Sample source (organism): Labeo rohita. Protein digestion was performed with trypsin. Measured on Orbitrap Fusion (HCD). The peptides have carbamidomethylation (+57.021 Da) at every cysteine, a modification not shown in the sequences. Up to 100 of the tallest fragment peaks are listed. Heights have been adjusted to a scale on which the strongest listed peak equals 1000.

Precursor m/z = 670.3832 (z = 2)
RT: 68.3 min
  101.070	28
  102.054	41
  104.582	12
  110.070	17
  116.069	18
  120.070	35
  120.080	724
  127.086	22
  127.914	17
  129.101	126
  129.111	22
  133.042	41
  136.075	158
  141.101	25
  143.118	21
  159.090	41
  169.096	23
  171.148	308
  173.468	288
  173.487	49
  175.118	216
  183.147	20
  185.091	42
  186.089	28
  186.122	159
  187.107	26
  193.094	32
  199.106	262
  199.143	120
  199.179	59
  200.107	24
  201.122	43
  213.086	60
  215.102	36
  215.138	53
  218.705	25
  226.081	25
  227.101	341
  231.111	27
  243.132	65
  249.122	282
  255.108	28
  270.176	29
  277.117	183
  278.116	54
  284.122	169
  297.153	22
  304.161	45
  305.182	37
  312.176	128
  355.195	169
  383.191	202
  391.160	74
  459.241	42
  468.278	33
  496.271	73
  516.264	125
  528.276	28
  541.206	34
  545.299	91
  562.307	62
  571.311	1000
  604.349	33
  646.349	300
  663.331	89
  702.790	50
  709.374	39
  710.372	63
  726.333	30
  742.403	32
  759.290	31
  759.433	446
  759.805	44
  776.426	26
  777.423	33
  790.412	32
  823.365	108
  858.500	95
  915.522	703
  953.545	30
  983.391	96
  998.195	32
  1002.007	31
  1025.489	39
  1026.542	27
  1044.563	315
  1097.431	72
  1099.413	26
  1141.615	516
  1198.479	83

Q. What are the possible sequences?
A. VVPEGVLTQLER (firm, 99%)

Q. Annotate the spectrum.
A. imm. Q = 101.070, imm. E = 102.054, imm. R = 129.111, a2 = 171.148, y1 = 175.118, int(PE-CO) = 199.106, b2 = 199.143, int(PE-CO)+i = 200.107, int(LT) = 215.138, int(PE) = 227.101, int(LE) = 243.132, int(PEG) = 284.122, y2 = 304.161, int(VPEG) = 383.191, int(PEGVL) = 496.271, y4-NH3 = 528.276, y4 = 545.299, y10-H2O^2 = 562.307, y10^2 = 571.311, y5 = 646.349, y6-NH3 = 742.403, y6 = 759.433, y7 = 858.500, y8 = 915.522, y9 = 1044.563, y10 = 1141.615

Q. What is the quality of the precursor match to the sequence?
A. With a calculated m/z of 670.3826, the error comes to +0.8 ppm.

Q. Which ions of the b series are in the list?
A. b2.

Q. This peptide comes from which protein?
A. Anaphylatoxin-like domain-containing protein (H4Q32_028733, A0ABQ8N1G1), residues 291 to 302; number of other genes with the same peptide: 2.

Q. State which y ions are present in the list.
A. y1, y2, y4, y5, y6, y7, y8, y9 and y10.